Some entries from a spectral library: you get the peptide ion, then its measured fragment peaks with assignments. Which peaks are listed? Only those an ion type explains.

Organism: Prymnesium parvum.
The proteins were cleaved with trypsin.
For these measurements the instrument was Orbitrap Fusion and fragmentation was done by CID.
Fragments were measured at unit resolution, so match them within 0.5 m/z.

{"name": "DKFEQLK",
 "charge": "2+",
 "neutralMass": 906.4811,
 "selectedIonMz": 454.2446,
 "peakList": {"129.07": [5, "y1-H2O"],"147.13": [5, "y1"],"226.18": [41, "b2-H2O"],"244.18": [14, "b2"],"260.22": [3, "y2"],"373.28": [5, "b3-H2O"],"388.29": [19, "y3"],"391.24": [9, "b3"],"392.18": [3, "b3 iso1"],"396.73": [49, "y6^2"],"445.33": [95, "precursor-H2O^2"],"517.33": [21, "y4"],"518.31": [8, "y4 iso1"],"520.26": [6, "b4"],"664.41": [100, "y5"],"665.36": [39, "y5 iso1"],"761.38": [8, "b6"],"762.34": [5, "b6 iso1"]}}
Chance of being right: 99%

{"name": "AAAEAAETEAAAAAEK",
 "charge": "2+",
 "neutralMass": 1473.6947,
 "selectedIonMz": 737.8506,
 "peakList": {"343.18": [26, "b4"],"347.19": [57, "y3"],"414.28": [30, "b5"],"418.24": [52, "y4"],"485.30": [25, "b6"],"489.34": [67, "y5"],"560.45": [32, "y6"],"596.38": [14, "b7-H2O"],"614.29": [55, "b7"],"631.33": [56, "y7"],"666.79": [23, "y14^2"],"715.43": [28, "b8"],"728.87": [84, "precursor-H2O^2"],"760.45": [42, "y8"],"844.28": [24, "b9"],"861.47": [76, "y9"],"915.42": [38, "b10"],"968.39": [15, "b11-H2O"],"972.56": [14, "y10-H2O"],"986.42": [50, "b11"],"990.56": [73, "y10"],"1057.49": [53, "b12"],"1061.57": [100, "y11"],"1128.49": [61, "b13"],"1132.54": [51, "y12"]}}
Chance of being right: 99%

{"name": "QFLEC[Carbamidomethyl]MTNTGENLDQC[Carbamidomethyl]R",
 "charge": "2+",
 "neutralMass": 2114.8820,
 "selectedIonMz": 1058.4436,
 "peakList": {"463.20": [36, "y3"],"518.29": [19, "b4"],"578.27": [62, "y4"],"691.39": [41, "y5"],"805.35": [63, "y6"],"806.35": [22, "y6 iso1"],"809.24": [12, "b6"],"893.27": [18, "b7-NH3"],"921.00": [17, "y15^2"],"934.44": [13, "y7"],"991.41": [100, "y8"],"992.35": [42, "y8 iso1"],"1024.44": [16, "b8"],"1049.45": [88, "precursor-H2O^2"],"1092.43": [67, "y9"],"1093.45": [21, "y9 iso1"],"1108.45": [57, "b9-NH3"],"1109.51": [16, "b9-NH3 iso1"],"1125.43": [16, "b9"],"1206.55": [80, "y10"],"1207.61": [13, "y10 iso1"],"1290.54": [16, "y11-NH3"],"1307.52": [69, "y11"],"1308.59": [40, "y11 iso1"],"1311.47": [14, "b11"],"1421.63": [13, "y12-NH3"],"1438.62": [28, "y12"],"1439.66": [14, "y12 iso1"],"1538.70": [14, "b13"],"1598.64": [52, "y13"],"1727.61": [21, "y14"],"1728.62": [20, "y14 iso1"],"1781.64": [13, "b15"]}}
Chance of being right: 99%

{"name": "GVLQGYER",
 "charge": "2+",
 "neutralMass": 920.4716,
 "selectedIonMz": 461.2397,
 "peakList": {"157.15": [17, "b2"],"175.15": [15, "y1"],"242.17": [26, "a3"],"270.17": [42, "b3"],"287.18": [4, "y2-NH3"],"304.16": [12, "y2"],"326.65": [4, "y5^2"],"383.20": [100, "y6^2"],"398.23": [39, "b4"],"399.23": [9, "b4 iso1"],"452.19": [37, "precursor-H2O^2"],"455.42": [18, "b5"],"467.27": [12, "y3"],"524.25": [92, "y4"],"525.27": [28, "y4 iso1"],"618.31": [5, "b6"],"652.37": [64, "y5"],"653.32": [22, "y5 iso1"],"765.45": [40, "y6"],"766.39": [16, "y6 iso1"]}}
Chance of being right: 99%

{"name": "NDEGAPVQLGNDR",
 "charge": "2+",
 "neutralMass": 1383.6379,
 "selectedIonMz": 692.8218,
 "peakList": {"230.04": [4, "b2"],"359.16": [8, "b3"],"399.12": [3, "b4-NH3"],"404.22": [2, "y3"],"416.13": [5, "b4"],"459.17": [4, "a5"],"461.21": [19, "y4"],"462.19": [2, "y4 iso1"],"469.20": [18, "b5-H2O"],"487.21": [35, "b5"],"488.17": [4, "b5 iso1"],"574.35": [10, "y5"],"578.35": [5, "y11^2"],"683.31": [8, "b7"],"683.92": [13, "precursor-H2O^2"],"702.38": [12, "y6"],"703.38": [2, "y6 iso1"],"794.26": [2, "b8-NH3"],"811.40": [3, "b8"],"898.47": [100, "y8"],"899.50": [35, "y8 iso1"],"924.51": [9, "b9"],"925.48": [2, "b9 iso1"],"969.54": [3, "y9"],"1026.54": [16, "y10"],"1027.55": [8, "y10 iso1"]}}
Chance of being right: 99%